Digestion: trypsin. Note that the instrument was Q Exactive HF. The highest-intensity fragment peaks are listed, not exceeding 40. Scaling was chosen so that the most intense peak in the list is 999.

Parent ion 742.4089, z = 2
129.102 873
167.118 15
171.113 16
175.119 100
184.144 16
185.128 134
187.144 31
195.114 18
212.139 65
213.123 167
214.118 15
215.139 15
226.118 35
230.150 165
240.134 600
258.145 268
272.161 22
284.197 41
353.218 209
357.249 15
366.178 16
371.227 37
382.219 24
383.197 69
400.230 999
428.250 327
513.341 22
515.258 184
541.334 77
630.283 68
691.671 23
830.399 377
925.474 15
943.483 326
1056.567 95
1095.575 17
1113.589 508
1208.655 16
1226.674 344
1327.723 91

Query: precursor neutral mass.
1482.803 Da, the result of (m/z minus 1.00728) times 2.

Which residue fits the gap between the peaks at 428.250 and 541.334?
The gap amounts to 113.084; the matching residue is leucine or isoleucine (L/I) at residue mass 113.084.

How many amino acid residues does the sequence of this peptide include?
Residues: 13.

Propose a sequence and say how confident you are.
[Carbamidomethyl]-VTIGLLSLDDPQR (highly likely)

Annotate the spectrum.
{"400.230": "y3+", "129.102": "a1+", "240.134": "b2-H2O+", "1113.589": "y10+", "830.399": "y7+", "1226.674": "y11+", "428.250": "b4+", "943.483": "y8+", "258.145": "b2+", "353.218": "b3-H2O+", "515.258": "y4+", "230.150": "a2+", "175.119": "y1+", "1056.567": "y9+", "1327.723": "y12+", "541.334": "b5+", "630.283": "y5+", "284.197": "internal IGL", "371.227": "b3+", "226.118": "internal PQ", "187.144": "internal TI-CO", "382.219": "y3-H2O+", "513.341": "a5+", "272.161": "internal TIG", "1095.575": "y10-H2O+", "171.113": "internal IG", "1208.655": "y11-H2O+", "215.139": "internal TI", "925.474": "y8-H2O+"}

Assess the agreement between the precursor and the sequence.
Theoretical m/z = 742.4094, thus error = -0.6 ppm.

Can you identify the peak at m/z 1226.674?
m/z 1226.674 is labelled y11+, which refers to the last 11 residues (IGLLSLDDPQR), charge 1+.